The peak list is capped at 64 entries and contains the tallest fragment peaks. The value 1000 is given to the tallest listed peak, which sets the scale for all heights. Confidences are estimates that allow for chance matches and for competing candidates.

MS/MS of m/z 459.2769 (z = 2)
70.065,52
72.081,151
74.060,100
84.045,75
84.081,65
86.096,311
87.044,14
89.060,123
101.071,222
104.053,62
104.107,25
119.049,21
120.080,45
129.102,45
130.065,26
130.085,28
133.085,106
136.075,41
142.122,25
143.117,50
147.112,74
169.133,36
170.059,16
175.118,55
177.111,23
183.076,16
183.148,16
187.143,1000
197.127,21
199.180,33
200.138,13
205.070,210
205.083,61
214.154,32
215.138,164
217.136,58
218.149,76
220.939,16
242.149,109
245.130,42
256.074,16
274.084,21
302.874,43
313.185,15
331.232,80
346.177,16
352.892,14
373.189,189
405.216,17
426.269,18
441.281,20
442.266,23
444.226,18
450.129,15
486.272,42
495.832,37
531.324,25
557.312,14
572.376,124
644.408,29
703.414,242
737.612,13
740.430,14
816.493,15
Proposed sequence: TLMLQIAK [confident]
Chemical formula: C41H76N10O11S
Matched intensity: 70%
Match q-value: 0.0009
Source protein: Troponin I, cardiac muscle (Tnni3, P48787)
Protein positions: 52-59
Protein's organism: Mus musculus
Neutral mass: 916.539 Da
Order not fixed by the main ion series: L4-Q5
Fragment ions:
70.065,52 = n/a
72.081,151 = n/a
74.060,100 = a1
84.045,75 = Q-17 immonium
84.081,65 = K-17 immonium
86.096,311 = L/I immonium
87.044,14 = n/a
89.060,123 = n/a
101.071,222 = Q immonium
104.053,62 = M immonium
104.107,25 = n/a
119.049,21 = n/a
120.080,45 = n/a
129.102,45 = y1-18
130.065,26 = n/a
130.085,28 = y1-17
133.085,106 = n/a
136.075,41 = n/a
142.122,25 = n/a
143.117,50 = n/a
147.112,74 = y1
169.133,36 = n/a
170.059,16 = n/a
175.118,55 = n/a
177.111,23 = n/a
183.076,16 = n/a
183.148,16 = n/a
187.143,1000 = a2
197.127,21 = b2-18
199.180,33 = n/a
200.138,13 = y2-18
205.070,210 = n/a
205.083,61 = n/a
214.154,32 = internal LQ-28
215.138,164 = b2
217.136,58 = internal LM-28
218.149,76 = y2
220.939,16 = n/a
242.149,109 = internal LQ
245.130,42 = internal LM
256.074,16 = n/a
274.084,21 = n/a
302.874,43 = n/a
313.185,15 = internal QIA
331.232,80 = y3
346.177,16 = b3
352.892,14 = n/a
373.189,189 = internal MLQ
405.216,17 = n/a
426.269,18 = internal LQIA
441.281,20 = y4-18
442.266,23 = y4-17
444.226,18 = n/a
450.129,15 = n/a
486.272,42 = internal LMLQ
495.832,37 = n/a
531.324,25 = n/a
557.312,14 = n/a
572.376,124 = y5
644.408,29 = n/a
703.414,242 = y6
737.612,13 = n/a
740.430,14 = n/a
816.493,15 = y7

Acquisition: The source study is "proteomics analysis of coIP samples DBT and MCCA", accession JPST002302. In terms of species, the sample is from Mus musculus. Recorded for this sample: treatment: anti-DBT antibody pull-down. Peptides were produced with trypsin as the protease. Fragmentation: HCD; instrument: Q Exactive.